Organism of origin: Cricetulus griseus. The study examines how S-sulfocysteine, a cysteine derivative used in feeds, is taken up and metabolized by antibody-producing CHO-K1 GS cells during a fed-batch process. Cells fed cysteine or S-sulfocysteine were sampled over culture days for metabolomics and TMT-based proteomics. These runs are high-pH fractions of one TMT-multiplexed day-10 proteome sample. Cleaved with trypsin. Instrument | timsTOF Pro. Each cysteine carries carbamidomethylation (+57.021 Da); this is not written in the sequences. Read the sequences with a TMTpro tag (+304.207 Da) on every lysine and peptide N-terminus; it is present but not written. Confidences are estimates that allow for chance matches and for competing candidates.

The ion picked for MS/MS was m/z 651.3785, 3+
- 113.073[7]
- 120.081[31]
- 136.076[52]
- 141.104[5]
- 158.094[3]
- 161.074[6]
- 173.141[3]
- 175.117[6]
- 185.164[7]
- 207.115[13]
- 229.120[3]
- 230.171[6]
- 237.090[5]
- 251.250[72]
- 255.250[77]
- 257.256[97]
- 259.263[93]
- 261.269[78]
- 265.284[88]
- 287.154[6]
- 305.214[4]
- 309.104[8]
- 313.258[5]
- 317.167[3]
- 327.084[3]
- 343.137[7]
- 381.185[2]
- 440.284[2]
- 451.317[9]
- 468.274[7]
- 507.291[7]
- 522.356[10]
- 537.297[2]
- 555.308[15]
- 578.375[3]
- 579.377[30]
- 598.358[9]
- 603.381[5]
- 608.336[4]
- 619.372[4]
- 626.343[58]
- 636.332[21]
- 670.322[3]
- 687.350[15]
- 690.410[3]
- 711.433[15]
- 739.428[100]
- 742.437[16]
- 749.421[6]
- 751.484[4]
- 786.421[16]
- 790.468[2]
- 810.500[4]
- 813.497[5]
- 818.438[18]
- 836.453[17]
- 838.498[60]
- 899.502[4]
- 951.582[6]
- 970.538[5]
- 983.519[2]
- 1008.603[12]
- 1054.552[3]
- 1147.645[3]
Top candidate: YSALVLGMAYGAK 99%
Modifications: only the fixed ones
Formula: C78[13C]14H148N16[15N]4O23S
Theoretical neutral mass: 1951.1098 Da
Mass error: +2.0 ppm
Cleavages seen: 11 of 12
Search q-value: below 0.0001
Protein: ATP synthase F(0) complex subunit e, mitochondrial (Atp5me, G3HED9)
Position in protein: 16-28
Species: Cricetulus griseus
Peak assignments: 136.076 -> immonium Y, 305.214 -> tag ion, 440.284 -> a1, 451.317 -> y1, 468.274 -> b1, 522.356 -> y2, 537.297 -> b2-H2O, 555.308 -> b2, 579.377 -> y3, 608.336 -> b3-H2O, 626.343 -> b3, 711.433 -> a4, 739.428 -> b4, 742.437 -> y4, 810.500 -> a5, 838.498 -> b5, 951.582 -> b6, 1008.603 -> b7
Likely also present: AMELSFALVNGNNIR (3+), giving 175.117 -> y1, 507.291 -> b2, 636.332 -> b3, 687.350 -> y6, 749.421 -> b4, 786.421 -> y7, 836.453 -> b5, 899.502 -> y8, 970.538 -> y9, 983.519 -> b6, 1054.552 -> b7